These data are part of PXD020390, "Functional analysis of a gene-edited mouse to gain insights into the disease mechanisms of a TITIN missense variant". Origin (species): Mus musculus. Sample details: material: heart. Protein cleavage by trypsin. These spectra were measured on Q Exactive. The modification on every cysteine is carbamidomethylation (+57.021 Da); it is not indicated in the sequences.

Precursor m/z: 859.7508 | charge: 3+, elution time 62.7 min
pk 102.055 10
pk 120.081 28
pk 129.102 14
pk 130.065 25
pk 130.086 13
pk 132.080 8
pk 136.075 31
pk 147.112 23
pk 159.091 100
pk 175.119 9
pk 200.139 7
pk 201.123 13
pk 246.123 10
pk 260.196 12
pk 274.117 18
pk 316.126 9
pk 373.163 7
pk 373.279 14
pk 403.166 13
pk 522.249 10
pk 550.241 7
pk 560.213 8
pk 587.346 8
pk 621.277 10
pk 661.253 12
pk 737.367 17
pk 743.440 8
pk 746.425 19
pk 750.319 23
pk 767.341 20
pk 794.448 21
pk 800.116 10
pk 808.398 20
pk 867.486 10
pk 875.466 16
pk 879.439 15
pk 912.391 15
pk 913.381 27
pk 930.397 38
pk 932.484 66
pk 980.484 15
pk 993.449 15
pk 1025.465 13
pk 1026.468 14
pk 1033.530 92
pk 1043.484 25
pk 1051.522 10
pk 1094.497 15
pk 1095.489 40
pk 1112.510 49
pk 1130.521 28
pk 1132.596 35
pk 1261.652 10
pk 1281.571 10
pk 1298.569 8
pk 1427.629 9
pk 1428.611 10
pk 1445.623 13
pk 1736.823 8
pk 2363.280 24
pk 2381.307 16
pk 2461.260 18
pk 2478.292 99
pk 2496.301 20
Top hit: QGPHFAEYLSWEVTGECNVLLK [confident]
Mods: only the fixed ones
Elemental formula: C117H173N29O35S
Theoretical neutral mass: 2576.2370 Da
Mass error: -2.5 ppm
Backbone bonds with an ion: 13 of 21
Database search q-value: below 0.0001
From protein: Myomesin-1 (Myom1, Q62234)
Residues: 1338-1359
Taxon: Mus musculus
Observed mass: 2576.231 Da
Peak annotations: 159.091 (immonium W) | 1033.530 (y_9+) | 932.484 (y_8+) | 1112.510 (b_10-H2O+) | 930.397 (b_8+) | 1132.596 (y_10+) | 136.075 (immonium Y) | 1130.521 (b_10+) | 120.081 (immonium F) | 913.381 (b_8-NH3+) | 1043.484 (b_9+) | 750.319 (b_7-NH3+) | 147.112 (y_1+) | 767.341 (b_7+) | 746.425 (y_6+) | 274.117 (internal-SW) | 875.466 (y_7+) | 912.391 (b_8-H2O+) | 129.102 (y_1-H2O+) | 373.279 (y_3+) | 1026.468 (b_9-NH3+) | 403.166 (b_4-NH3+) | 130.086 (y_1-NH3+) | 201.123 (internal-LS) | 260.196 (y_2+) | 102.055 (immonium E) | 246.123 (internal-SW-CO) | 522.249 (b_9++) | 621.277 (b_6-NH3+) | 1428.611 (b_12-NH3+) | 1261.652 (y_11+) | 1427.629 (b_12-H2O+) | 316.126 (internal-WE) | 550.241 (b_5-NH3+)